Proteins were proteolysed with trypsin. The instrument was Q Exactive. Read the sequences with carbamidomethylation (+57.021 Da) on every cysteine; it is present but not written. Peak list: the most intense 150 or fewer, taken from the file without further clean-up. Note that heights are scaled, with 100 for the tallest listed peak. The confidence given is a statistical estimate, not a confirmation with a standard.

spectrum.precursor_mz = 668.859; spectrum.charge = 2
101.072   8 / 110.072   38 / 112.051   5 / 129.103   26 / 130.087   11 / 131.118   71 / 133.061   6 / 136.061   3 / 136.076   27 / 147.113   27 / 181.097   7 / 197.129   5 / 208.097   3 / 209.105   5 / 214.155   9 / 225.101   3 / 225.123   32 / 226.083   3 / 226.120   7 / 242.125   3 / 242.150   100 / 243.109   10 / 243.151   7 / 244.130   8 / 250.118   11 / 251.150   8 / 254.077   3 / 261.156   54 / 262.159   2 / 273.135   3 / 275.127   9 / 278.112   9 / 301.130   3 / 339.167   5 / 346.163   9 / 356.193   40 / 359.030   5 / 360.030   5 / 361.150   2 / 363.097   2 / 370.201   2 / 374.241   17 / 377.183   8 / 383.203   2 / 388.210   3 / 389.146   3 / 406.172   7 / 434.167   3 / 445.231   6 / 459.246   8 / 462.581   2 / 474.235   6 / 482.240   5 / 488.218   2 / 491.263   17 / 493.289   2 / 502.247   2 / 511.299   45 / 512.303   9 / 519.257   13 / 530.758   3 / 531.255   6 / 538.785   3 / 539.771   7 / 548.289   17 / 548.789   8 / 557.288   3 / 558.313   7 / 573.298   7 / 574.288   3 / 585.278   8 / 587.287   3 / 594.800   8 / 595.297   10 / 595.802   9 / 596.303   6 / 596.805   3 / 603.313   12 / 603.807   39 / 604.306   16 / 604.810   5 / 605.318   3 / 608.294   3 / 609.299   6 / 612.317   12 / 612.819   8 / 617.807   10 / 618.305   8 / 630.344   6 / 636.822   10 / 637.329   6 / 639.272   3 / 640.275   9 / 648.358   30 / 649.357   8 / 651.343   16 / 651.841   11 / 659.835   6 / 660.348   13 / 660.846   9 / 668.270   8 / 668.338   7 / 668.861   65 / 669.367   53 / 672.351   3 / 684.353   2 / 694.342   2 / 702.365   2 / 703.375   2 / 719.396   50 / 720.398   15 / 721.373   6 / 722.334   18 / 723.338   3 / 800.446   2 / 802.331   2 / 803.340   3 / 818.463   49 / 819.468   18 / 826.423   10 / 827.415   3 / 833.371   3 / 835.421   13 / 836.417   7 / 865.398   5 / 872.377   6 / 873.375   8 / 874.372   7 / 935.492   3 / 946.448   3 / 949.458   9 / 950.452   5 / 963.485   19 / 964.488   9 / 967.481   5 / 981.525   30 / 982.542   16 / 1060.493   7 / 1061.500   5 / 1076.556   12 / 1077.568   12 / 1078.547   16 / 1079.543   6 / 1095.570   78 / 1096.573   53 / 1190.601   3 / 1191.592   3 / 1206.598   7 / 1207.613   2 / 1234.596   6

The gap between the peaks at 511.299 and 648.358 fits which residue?
Here the gap is 137.059, a match for histidine (H) with its residue mass of 137.059.

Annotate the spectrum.
m/z 147.113: y1
m/z 261.156: y2
m/z 374.241: y3
m/z 511.299: y4
m/z 648.358: y5
m/z 719.396: y6
m/z 818.463: y7
m/z 981.525: y8
m/z 491.263: y8²⁺
m/z 1095.570: y9
m/z 548.289: y9²⁺
m/z 612.317: y10²⁺
m/z 242.150: b2
m/z 356.193: b3
m/z 519.257: b4
m/z 826.423: b7
m/z 963.485: b8
m/z 482.240: b8²⁺
m/z 1076.556: b9
m/z 538.785: b9²⁺
m/z 1190.601: b10
m/z 129.103: y1-H2O
m/z 130.087: y1-NH3
m/z 244.130: y2-NH3
m/z 493.289: y4-H2O
m/z 702.365: y6-NH3
m/z 1078.547: y9-NH3
m/z 539.771: y9-NH3²⁺
m/z 1206.598: y10-NH3
m/z 603.807: y10-NH3²⁺
m/z 225.123: b2-NH3
m/z 339.167: b3-NH3
m/z 946.448: b8-NH3
m/z 214.155: a2
m/z 935.492: a8
m/z 660.348: parent-NH3²⁺
m/z 668.861: parent²⁺
m/z 209.105: AH internal
m/z 243.109: QN internal
m/z 250.118: NY-CO internal
m/z 251.150: HI internal
m/z 275.127: HH internal
m/z 278.112: NY internal
m/z 346.163: AHH internal
m/z 377.183: NYV internal
m/z 388.210: HHI internal
m/z 406.172: QNY internal
m/z 445.231: VAHH internal
m/z 459.246: AHHI internal
m/z 502.247: HHIN internal
m/z 101.072: Q immonium
m/z 110.072: H immonium
m/z 136.076: Y immonium
m/z 243.151: b2+i
m/z 262.159: y2+i
m/z 512.303: y4+i
m/z 548.789: y9²⁺+i
m/z 604.306: y10-NH3²⁺+i
m/z 604.810: y10-NH3²⁺+2i
m/z 605.318: y10-NH3²⁺+3i
m/z 612.819: y10²⁺+i
m/z 649.357: y5+i
m/z 660.846: parent-NH3²⁺+i
m/z 669.367: parent²⁺+i
m/z 720.398: y6+i
m/z 819.468: y7+i
m/z 827.415: b7+i
m/z 964.488: b8+i
m/z 982.542: y8+i
m/z 1077.568: b9+i
m/z 1079.543: y9-NH3+i
m/z 1096.573: y9+i
m/z 1191.592: b10+i
m/z 1207.613: y10-NH3+i

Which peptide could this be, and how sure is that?
* LQNYVAHHINK (confidence 0.99)